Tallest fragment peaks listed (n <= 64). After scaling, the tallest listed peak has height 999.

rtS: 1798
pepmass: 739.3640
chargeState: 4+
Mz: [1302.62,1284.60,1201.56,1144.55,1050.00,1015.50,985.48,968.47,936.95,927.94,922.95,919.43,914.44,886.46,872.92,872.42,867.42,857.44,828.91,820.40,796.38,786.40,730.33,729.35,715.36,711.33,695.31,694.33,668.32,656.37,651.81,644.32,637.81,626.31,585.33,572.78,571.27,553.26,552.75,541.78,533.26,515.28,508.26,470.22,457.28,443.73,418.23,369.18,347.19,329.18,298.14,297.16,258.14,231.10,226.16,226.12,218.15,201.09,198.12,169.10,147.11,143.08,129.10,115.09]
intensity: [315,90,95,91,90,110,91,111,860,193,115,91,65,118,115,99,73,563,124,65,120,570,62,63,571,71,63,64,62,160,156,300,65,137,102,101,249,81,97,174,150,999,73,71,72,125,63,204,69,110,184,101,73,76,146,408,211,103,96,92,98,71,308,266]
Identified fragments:
  147.11 y(1)
  218.15 y(2)
  347.19 y(3)
  418.23 y(4)
  515.28 y(5)
  258.14 y(5) 2+
  644.32 y(6)
  715.36 y(7)
  786.40 y(8)
  857.44 y(9)
  541.78 y(11) 2+
  129.10 b(2) 2+
  457.28 b(4)
  585.33 b(6)
  656.37 b(7)
  886.46 b(9)
  443.73 b(9) 2+
  1015.50 b(10)
  508.26 b(10) 2+
  1144.55 b(11)
  572.78 b(11) 2+
  1201.56 b(12)
  1302.62 b(13)
  651.81 b(13) 2+
  828.91 b(16) 2+
  872.42 b(17) 2+
  936.95 b(18) 2+
  329.18 y(3)-H2O
  626.31 y(6)-H2O
  968.47 y(10)-NH3
  533.26 y(11)-NH3 2+
  1284.60 b(13)-H2O
  820.40 b(16)-NH3 2+
  927.94 b(18)-H2O 2+
  985.48 p 3+
  115.09 int(AA-CO)
  143.08 int(AA)
  169.10 int(PA)
  198.12 int(PQ-CO)
  201.09 int(AE)
  226.12 int(PQ)
  226.16 int(PK)
  231.10 int(TE)
  297.16 int(PQA)
  298.14 int(AEP)
  369.18 int(AAEP)
  571.27 int(PKESE)
  668.32 int(PKESEP)
  872.92 b(17) 2+ isotope
Candidate: KKAEGAATEEEGTPKESEPQAAAEPAEAK
Assignment confidence: 99%
Precursor mass error: +3.9 ppm
Matched intensity: 89%
Backbone bonds with an ion: 21 of 28
Taxon: Homo sapiens
Measured neutral mass: 2953.427 Da
Residues the ladder does not order: A3-E4, G5-A6, T8-E9, P14-E16, P19-Q20

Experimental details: This sample is of Homo sapiens origin. Peptides were fragmented with HCD.